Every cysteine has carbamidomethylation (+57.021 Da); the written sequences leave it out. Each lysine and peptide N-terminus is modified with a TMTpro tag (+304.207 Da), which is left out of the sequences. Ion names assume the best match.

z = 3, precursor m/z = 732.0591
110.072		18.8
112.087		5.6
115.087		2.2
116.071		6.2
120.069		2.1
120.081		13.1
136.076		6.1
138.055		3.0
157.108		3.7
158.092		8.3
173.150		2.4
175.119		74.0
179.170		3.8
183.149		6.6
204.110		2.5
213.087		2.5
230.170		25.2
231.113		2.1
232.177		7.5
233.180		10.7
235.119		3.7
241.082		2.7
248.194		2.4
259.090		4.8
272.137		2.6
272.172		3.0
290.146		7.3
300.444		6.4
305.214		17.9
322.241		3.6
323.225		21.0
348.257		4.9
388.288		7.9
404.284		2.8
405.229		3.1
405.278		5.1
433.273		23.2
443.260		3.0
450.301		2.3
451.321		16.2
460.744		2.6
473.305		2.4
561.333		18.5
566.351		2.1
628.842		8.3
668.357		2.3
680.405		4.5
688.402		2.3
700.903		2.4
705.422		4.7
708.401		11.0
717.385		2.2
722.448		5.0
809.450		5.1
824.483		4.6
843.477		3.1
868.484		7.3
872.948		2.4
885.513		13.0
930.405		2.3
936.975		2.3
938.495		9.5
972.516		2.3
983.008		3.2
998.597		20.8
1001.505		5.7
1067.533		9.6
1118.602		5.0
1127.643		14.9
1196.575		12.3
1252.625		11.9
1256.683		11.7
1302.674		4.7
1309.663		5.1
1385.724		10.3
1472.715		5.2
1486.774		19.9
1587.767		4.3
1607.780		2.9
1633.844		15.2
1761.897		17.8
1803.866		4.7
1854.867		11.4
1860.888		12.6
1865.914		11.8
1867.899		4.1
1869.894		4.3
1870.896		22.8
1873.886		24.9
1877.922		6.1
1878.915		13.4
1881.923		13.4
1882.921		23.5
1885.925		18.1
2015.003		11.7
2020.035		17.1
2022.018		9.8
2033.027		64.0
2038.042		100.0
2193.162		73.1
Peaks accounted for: y1 +R 175.119, y2 +D 290.146, y3 +K 722.448, y4 +Y 885.513, y4^2 443.260, y5 +I 998.597, y6 +E 1127.643, y7 +E 1256.683, y7^2 628.842, y8 +E 1385.724, y9 +T 1486.774, y10 +F 1633.844, y11 +Q 1761.897, b1 +Q 433.273, b2 +Q 561.333, b3 +F 708.401, b4 +T 809.450, b5 +E 938.495, b6 +E 1067.533, b7 +E 1196.575, b8 +I 1309.663, b9 +Y 1472.715, y1-H2O 157.108, y1-NH3 158.092, y2-H2O 272.137, y3-NH3 705.422, y4-NH3 868.484, y11-NH3^2 872.948, a1 405.278, a3 680.405, int IYKD 824.483, imm. R-NH3 112.087, imm. F 120.081, imm. Y 136.076, tag ion 305.214
Peptide candidates:
1) QQFTEEEIYKDR [99%]
Modified residues: only the fixed ones
Formula: C85[13C]14H154N20[15N]4O31
Calculated mass: 2193.1563 Da
Cleavages seen: 11 of 11
Protein: RNA polymerase II-associated factor 1 homolog (PAF1, Q8N7H5)
Location: 161-172
Species: Homo sapiens
Order taken from the database: none

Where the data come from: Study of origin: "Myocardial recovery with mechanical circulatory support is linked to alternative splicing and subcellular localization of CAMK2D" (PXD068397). This sample is of Homo sapiens origin. Enzyme used for proteolysis: trypsin. Acquired on Q Exactive HF-X. The software merged each recognised isotope cluster into one peak at charge 1.